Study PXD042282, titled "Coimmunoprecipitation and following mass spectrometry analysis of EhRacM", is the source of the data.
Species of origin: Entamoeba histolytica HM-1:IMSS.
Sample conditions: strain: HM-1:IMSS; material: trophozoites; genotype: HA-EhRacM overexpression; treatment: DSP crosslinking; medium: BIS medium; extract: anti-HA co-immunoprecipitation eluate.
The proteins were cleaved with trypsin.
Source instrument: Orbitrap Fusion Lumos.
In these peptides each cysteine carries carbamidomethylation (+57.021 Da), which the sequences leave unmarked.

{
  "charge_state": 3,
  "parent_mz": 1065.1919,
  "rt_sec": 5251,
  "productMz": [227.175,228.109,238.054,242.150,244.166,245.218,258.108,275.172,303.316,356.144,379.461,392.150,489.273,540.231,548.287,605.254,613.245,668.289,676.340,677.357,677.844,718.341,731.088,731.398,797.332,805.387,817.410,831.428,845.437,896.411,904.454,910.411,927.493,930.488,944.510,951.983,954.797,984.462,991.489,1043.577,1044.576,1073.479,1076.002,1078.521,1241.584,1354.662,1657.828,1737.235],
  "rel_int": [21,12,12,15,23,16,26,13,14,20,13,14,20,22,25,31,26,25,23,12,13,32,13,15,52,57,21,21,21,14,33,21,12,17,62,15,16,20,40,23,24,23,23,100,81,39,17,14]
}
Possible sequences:
#1 IIIDFENVVPSPEEQELYSSVEQCLQK | almost certain, 99%
PTMs: only the fixed ones
Elemental formula: C141H221N33O49S
Theoretical neutral mass: 3192.5537 Da
Bond coverage: 14 of 26
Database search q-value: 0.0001
Protein match: CYRIA/CYRIB Rac1 binding domain-containing protein (EHI_015300, C4M0W8)
Protein positions: 17-43
Order not shown by the fragments: I3-E6, P10-E16, C24-L25, Q26-K27
Ion assignments: b2 at 227.175, int(LQ) at 242.150, int(EQ) at 258.108, y2 at 275.172, int(PEE) at 356.144, int(IIDF) at 489.273, int(PSPEE) at 540.231, y4 at 548.287, int(PEEQE) at 613.245, int(PSPEEQ) at 668.289, y5 at 676.340, y11++ at 677.844, b6 at 731.398, y6 at 805.387, b7 at 845.437, y7 at 904.454, b8 at 944.510, y8 at 991.489, b9 at 1043.577, b9 M+1 at 1044.576, y18++ at 1076.002, y9 at 1078.521, y10 at 1241.584, y11 at 1354.662